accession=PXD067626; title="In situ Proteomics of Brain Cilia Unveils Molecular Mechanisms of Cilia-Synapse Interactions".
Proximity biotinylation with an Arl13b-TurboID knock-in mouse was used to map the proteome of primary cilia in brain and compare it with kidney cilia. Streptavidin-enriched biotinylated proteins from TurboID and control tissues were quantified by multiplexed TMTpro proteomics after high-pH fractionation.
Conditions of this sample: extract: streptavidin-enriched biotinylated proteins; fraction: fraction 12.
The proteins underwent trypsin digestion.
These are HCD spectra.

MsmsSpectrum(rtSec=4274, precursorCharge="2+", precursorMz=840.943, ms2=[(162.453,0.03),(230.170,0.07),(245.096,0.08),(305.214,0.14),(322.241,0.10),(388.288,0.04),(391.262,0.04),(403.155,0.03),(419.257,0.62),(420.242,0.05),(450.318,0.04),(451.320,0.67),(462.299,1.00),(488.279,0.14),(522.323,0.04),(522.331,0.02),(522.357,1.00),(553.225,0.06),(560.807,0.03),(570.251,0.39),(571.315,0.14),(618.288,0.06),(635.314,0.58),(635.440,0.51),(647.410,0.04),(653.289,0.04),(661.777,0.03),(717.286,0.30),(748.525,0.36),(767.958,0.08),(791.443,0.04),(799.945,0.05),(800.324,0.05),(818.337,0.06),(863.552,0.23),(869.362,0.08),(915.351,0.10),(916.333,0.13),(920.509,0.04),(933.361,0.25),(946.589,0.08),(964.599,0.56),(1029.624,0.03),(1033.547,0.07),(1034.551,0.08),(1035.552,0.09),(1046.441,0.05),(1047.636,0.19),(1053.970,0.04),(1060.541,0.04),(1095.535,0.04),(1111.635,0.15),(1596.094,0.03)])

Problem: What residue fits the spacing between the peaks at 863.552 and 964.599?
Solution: The gap amounts to 101.047; the matching residue is threonine (T) at residue mass 101.048.

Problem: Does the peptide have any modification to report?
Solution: Yes. To be listed: a TMTpro tag on the N-terminus, trioxidation on C2, oxidation on M3 and a TMTpro tag on K9.

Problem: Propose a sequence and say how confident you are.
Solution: (+304.21)-NC(+47.98)M(+15.99)TDLLAK(+304.21)
Chance of being right: 0.90

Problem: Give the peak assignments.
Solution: 305.214 [cleaved tag] | 391.262 [a1] | 419.257 [b1] | 451.320 [y1] | 522.357 [y2] | 553.225 [b2-NH3] | 570.251 [b2] | 635.440 [y3] | 653.289 [b3-CH4SO] | 717.286 [b3] | 748.525 [y4] | 800.324 [b4-H2O] | 818.337 [b4] | 863.552 [y5] | 869.362 [b5-CH4SO] | 915.351 [b5-H2O] | 916.333 [b5-NH3] | 933.361 [b5] | 946.589 [y6-H2O] | 964.599 [y6] | 1046.441 [b6] | 1047.636 [y7-CH4SO] | 1095.535 [b7-CH4SO] | 1111.635 [y7]

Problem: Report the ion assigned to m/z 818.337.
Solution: The ion b4 accounts for m/z 818.337: the first 4 residues (NCMT), charge 1+.

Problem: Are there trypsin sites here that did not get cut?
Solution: Count: 0.